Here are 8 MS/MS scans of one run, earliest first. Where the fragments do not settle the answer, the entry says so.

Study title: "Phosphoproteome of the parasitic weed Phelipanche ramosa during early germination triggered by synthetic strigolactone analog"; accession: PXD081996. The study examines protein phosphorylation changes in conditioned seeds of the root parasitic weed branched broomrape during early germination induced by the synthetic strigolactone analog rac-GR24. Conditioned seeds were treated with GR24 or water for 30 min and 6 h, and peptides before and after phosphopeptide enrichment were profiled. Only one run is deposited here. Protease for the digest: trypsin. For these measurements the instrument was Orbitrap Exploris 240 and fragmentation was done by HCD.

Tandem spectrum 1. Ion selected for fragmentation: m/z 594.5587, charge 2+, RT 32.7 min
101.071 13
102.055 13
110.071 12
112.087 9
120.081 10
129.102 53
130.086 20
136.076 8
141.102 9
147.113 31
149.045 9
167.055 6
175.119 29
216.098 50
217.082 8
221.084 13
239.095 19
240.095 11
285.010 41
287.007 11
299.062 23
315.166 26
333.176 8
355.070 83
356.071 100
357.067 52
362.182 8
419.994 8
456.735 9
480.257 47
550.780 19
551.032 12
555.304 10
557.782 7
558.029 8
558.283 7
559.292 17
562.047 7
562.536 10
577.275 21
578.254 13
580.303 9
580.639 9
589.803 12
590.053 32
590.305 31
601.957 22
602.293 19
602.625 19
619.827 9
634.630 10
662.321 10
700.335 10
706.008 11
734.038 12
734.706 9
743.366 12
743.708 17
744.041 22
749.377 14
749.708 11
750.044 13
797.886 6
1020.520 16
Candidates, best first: unknown
Observed mass: 1187.103 Da

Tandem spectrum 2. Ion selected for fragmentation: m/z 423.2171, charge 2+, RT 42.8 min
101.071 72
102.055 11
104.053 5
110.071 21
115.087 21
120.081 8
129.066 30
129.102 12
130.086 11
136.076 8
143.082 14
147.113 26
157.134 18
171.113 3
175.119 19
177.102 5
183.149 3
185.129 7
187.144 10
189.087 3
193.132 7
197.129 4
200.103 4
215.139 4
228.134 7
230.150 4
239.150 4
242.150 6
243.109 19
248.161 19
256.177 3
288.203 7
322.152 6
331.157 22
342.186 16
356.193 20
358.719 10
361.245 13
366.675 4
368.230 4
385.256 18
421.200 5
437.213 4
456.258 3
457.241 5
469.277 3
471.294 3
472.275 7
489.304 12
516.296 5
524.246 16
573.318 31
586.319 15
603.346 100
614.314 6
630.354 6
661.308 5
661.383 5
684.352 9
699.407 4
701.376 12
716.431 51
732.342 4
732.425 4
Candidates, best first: {"LAHSDFR": 0.55}
Observed mass: 844.420 Da
Fragment ions: y1 (175.119), y3 (437.213), y5 (661.308), y5^2+ (331.157), y6 (732.342), y6^2+ (366.675), b2 (185.129), b5 (524.246), y5-18^2+ (322.152), a2 (157.134), immonium H (110.071), immonium F (120.081)

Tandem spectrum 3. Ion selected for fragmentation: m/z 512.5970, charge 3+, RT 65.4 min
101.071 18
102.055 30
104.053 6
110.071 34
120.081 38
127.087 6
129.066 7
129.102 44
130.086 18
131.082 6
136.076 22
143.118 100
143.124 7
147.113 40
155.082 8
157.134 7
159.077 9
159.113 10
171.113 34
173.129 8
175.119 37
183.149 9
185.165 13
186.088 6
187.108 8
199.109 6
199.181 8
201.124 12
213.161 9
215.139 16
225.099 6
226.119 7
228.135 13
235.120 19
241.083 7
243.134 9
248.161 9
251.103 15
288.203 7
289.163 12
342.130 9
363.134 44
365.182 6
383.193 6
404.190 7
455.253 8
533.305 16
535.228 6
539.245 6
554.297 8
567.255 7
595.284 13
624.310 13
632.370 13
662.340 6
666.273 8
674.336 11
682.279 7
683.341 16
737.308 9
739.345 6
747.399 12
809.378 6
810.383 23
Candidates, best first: unassigned
Observed mass: 1534.769 Da

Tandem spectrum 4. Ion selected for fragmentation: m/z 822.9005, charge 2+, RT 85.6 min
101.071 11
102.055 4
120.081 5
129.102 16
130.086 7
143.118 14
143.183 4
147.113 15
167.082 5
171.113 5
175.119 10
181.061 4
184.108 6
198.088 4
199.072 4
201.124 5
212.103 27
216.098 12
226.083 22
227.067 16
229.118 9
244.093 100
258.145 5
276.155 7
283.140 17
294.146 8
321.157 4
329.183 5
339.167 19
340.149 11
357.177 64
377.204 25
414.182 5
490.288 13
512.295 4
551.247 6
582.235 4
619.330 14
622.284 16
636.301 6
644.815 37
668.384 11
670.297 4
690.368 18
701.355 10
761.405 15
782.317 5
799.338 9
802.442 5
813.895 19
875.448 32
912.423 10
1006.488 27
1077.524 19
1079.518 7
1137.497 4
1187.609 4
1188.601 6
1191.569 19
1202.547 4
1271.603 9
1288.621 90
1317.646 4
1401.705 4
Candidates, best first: {"QDLPNAMNVADITDK": 0.98}
Formula: C68H113N19O26S; Share of listed intensity explained: 76%; Observed mass: 1643.786 Da; Residues the ladder does not order: Q1-D2, V9-D14
Fragment ions: y1 (147.113), y7 (761.405), y8 (875.448), y9 (1006.488), y10 (1077.524), y11 (1191.569), y12 (1288.621), y12^2+ (644.815), y13 (1401.705), y13^2+ (701.355), b2 (244.093), b3 (357.177), y1-18 (129.102), y1-17 (130.086), y12-17 (1271.603), y12-17^2+ (636.301), b2-18 (226.083), b2-17 (227.067), b3-18 (339.167), b3-17 (340.149), b5-17 (551.247), b6-17 (622.284), a1 (101.071), a2 (216.098), a3 (329.183), parent-18^2+ (813.895), int. VA-28 (143.118), int. VA (171.113), int. PN-28 (184.108), int. DL-28 (201.124), int. PN (212.103), int. DL (229.118), int. PNA (283.140), int. PNAM (414.182)

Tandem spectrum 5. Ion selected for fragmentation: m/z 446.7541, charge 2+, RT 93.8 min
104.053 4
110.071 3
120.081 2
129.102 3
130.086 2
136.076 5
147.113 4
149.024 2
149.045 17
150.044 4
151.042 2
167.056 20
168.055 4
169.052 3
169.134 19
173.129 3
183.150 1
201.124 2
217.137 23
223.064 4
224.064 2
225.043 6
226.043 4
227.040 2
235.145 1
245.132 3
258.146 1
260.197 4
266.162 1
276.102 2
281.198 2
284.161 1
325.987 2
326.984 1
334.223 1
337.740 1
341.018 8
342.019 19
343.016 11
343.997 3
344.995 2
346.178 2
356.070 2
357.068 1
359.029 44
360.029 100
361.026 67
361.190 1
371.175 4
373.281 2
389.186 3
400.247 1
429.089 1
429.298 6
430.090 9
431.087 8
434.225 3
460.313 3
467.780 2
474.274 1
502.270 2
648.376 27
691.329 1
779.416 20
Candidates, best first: unidentified
Observed mass: 891.494 Da

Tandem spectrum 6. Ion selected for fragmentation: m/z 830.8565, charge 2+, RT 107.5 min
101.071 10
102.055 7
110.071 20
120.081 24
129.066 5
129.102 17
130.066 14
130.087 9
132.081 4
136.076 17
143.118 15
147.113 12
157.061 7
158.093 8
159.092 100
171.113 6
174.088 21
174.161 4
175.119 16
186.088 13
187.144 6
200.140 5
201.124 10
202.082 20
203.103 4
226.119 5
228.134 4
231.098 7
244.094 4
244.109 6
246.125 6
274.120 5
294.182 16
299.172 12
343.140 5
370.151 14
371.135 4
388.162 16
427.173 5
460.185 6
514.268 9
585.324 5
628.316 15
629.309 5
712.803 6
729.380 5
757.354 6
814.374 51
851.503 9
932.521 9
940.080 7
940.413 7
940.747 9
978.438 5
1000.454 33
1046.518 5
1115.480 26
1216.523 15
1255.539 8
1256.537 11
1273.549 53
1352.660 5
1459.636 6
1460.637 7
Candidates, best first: {"NSWGESWGENGFYK": 0.98}
Formula: C76H97N19O24; Share of listed intensity explained: 63%; Observed mass: 1659.698 Da; Residues the ladder does not order: N1-S2, E5-S6, G11-Y13
Fragment ions: y1 (147.113), y4 (514.268), y5 (628.316), y6 (757.354), y7 (814.374), y8 (1000.454), y10 (1216.523), y11 (1273.549), y12 (1459.636), b2 (202.082), b3 (388.162), y1-18 (129.102), y1-17 (130.087), y11-18 (1255.539), b3-18 (370.151), b3-17 (371.135), b4-18 (427.173), a2 (174.088), int. EN (244.094), int. WG (244.109), int. SW-28 (246.125), int. SW (274.120), int. SWGE (460.185), immonium E (102.055), immonium F (120.081), immonium Y (136.076), immonium W (159.092), y11-18 M+1 (1256.537), y12 M+1 (1460.637)

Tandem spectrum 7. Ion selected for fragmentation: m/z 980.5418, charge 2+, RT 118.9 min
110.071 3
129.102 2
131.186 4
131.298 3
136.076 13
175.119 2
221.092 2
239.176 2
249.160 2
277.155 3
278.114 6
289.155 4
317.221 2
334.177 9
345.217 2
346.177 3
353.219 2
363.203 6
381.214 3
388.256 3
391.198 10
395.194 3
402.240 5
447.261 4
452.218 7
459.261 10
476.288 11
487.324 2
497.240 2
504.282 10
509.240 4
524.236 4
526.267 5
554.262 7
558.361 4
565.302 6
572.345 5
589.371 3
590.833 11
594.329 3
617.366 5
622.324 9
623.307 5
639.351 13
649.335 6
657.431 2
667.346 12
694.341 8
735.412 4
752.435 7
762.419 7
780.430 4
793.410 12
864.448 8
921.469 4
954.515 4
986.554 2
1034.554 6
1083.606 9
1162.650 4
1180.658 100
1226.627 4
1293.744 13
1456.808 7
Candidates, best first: no confident match
Observed mass: 1959.069 Da

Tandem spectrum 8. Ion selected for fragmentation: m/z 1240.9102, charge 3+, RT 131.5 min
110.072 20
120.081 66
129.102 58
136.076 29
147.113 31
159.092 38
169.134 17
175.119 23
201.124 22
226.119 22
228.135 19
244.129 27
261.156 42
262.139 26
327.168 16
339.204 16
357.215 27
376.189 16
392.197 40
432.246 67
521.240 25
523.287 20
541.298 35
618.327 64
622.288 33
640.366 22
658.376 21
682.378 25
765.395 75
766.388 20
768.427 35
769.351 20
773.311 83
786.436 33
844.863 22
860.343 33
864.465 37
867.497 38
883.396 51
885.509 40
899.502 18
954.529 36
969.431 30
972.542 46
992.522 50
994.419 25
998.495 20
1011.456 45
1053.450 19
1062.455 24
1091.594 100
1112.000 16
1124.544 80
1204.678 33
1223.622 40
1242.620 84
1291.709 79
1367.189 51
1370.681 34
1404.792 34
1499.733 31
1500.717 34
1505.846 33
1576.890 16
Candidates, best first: {"DKLPDIGSEYEGDADTVMDAVEFVLQNFTEMNK": 0.90}
Formula: C161H246N38O59S2; Share of listed intensity explained: 34%; Observed mass: 3719.709 Da; Residues the ladder does not order: D1-K2, P4-I6, G7-V21
Fragment ions: y1 (147.113), y2 (261.156), y3 (392.197), y4 (521.240), y5 (622.288), y6 (769.351), y7 (883.396), y8 (1011.456), y9 (1124.544), y10 (1223.622), y11 (1370.681), y12 (1499.733), b2 (244.129), b3 (357.215), b6 (682.378), y1-18 (129.102), b2-18 (226.119), b3-18 (339.204), b16-18^2+ (844.863), b20-17^2+ (1053.450), int. VEF (376.189), immonium F (120.081), immonium Y (136.076)